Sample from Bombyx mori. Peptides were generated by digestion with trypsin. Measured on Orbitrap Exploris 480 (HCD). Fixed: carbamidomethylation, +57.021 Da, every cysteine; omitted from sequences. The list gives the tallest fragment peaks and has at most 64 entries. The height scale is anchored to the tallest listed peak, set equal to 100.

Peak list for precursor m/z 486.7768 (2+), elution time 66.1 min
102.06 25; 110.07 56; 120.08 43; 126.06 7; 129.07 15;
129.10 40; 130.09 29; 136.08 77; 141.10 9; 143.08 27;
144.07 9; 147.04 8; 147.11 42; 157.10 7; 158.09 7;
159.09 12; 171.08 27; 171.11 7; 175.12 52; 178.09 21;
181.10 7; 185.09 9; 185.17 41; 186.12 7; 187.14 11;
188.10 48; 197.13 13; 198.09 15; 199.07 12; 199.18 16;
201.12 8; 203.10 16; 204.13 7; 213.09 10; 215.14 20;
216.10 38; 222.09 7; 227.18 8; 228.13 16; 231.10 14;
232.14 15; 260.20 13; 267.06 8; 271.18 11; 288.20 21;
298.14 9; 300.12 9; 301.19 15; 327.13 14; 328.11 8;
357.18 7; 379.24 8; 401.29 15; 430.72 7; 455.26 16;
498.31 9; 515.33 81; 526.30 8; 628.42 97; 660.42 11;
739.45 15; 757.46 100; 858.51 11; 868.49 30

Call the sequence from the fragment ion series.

The precursor ion at m/z 486.7768 carries charge 2+, so its neutral mass is 971.539 Da.

y-ion ladder, read starting at the C-terminus, from H2O plus a proton (19.018):
y1 175.12: +156.10 = R
y2 288.20: +113.08 = L/I
y3 401.29: +113.09 = L/I
y4 515.33: +114.04 = N
y5 628.42: +113.09 = L/I
y6 757.46: +129.04 = E
y7 858.51: +101.05 = T
Gap between the last y ion and the whole peptide (MH+): 114.04 = N

We match the spectrum to NTEINILR, calculated mass 971.540 Da. The mass differences alone cannot distinguish L from I.

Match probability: 99%
What each peak is:
* 102.06 = immonium E
* 158.09 = y1-NH3
* 175.12 = y1
* 188.10 = a2
* 198.09 = b2-H2O
* 199.07 = b2-NH3
* 199.18 = int IL-CO
* 203.10 = int TE-CO
* 213.09 = int TE-H2O
* 216.10 = b2
* 227.18 = int IL
* 228.13 = int IN
* 231.10 = int TE
* 271.18 = y2-NH3
* 288.20 = y2
* 327.13 = b3-H2O
* 328.11 = b3-NH3
* 357.18 = int EIN
* 401.29 = y3
* 498.31 = y4-NH3
* 515.33 = y4
* 628.42 = y5
* 739.45 = y6-H2O
* 757.46 = y6
* 858.51 = y7